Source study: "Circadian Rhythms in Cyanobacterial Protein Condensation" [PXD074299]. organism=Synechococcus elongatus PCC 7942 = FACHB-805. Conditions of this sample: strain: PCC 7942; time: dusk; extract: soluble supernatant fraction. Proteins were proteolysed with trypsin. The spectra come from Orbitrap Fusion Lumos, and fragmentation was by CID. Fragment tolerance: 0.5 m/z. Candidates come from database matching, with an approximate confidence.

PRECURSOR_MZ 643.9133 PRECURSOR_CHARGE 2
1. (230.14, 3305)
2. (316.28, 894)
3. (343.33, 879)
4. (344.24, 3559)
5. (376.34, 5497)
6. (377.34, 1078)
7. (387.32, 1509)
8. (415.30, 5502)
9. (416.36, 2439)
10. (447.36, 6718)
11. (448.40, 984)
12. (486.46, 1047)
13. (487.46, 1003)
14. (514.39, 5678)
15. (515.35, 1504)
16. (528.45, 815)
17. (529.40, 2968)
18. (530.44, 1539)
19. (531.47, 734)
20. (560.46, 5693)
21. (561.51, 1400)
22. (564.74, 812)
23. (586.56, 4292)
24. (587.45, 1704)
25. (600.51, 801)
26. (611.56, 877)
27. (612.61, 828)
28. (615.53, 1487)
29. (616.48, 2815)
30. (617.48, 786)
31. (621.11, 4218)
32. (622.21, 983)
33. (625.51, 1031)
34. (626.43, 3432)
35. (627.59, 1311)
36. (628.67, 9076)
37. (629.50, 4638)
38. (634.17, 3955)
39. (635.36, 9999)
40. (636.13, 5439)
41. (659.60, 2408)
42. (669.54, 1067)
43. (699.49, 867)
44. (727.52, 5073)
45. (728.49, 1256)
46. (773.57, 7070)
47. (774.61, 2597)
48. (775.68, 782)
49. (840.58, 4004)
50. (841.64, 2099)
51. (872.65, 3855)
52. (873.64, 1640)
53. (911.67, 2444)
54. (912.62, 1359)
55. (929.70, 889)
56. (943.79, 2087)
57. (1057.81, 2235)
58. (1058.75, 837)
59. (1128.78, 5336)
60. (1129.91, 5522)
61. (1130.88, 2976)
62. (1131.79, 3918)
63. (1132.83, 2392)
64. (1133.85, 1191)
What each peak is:
635.36 precursor-18^2
773.57 y5
447.36 y2
560.46 y3
514.39 b3
415.30 b2
376.34 y1
727.52 b5
840.58 b6
872.65 y6
344.24 b1
774.61 y5 iso1
911.67 b7
659.60 y4
841.64 b6 iso1
943.79 y7
873.64 y6 iso1
387.32 a2
515.35 b3 iso1
561.51 y3 iso1
912.62 b7 iso1
728.49 b5 iso1
377.34 y1 iso1
486.46 a3
448.40 y2 iso1
316.28 a1
699.49 a5
Rank 1: [TMT6plex]-NAVNVLAK[TMT6plex]
Reliability: 99%
Calculated monoisotopic mass: 1285.8124 Da; Intensity explained: 50%; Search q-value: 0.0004; Measured neutral mass: 1285.812 Da